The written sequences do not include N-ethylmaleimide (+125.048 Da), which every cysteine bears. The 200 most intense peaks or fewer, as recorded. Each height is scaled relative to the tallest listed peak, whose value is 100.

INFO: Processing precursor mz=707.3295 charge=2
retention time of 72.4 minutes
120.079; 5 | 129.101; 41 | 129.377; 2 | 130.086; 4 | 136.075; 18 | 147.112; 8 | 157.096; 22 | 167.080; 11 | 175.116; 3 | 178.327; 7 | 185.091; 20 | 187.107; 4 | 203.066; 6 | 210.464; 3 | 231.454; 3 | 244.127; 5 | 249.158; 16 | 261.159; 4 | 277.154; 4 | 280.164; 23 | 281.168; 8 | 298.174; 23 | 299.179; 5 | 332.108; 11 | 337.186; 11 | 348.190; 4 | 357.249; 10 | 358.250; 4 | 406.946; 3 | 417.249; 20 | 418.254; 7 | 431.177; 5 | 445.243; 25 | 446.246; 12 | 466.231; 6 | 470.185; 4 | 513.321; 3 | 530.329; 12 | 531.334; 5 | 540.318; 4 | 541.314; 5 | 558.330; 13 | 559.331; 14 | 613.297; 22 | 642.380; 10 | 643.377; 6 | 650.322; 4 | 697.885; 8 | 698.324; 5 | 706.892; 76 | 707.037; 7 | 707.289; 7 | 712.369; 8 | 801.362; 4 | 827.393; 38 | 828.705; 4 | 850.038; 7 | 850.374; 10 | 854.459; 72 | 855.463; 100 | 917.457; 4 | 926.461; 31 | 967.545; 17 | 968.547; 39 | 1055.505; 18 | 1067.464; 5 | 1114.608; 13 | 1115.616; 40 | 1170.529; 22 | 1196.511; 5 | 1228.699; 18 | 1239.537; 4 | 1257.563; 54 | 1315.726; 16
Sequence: GVSDEVDVFEW(+3.99)K
Confidence: 90%
Elemental formula: C63H92N14O23
Calculated mass: 1412.6460 Da
Intensity explained: 30%
Precursor neutral mass: 1412.644 Da
Residues the ladder does not order: G1-V2
Fragment annotation:
mz,ion
147.112,y1
337.186,y2
466.231,y3
613.297,y4
712.369,y5
827.393,y6
926.461,y7
1055.505,y8
1170.529,y9
1257.563,y10
157.096,b2
244.127,b3
801.362,b8
130.086,y1-NH3
1239.537,y10-H2O
470.185,b5-H2O
129.101,a2
698.324,precursor-H2O++
332.108,int SDE
431.177,int VSDE
120.079,imm(F)

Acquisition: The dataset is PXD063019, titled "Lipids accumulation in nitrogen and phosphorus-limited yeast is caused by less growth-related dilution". Species listed for the study: Yarrowia lipolytica and Rhodotorula toruloides. The sample: strain: IFO0880; material: cells; method: label-free data-dependent acquisition, Orbitrap Fusion Lumos. Digestion was done with trypsin. Fragmentation was carried out by HCD.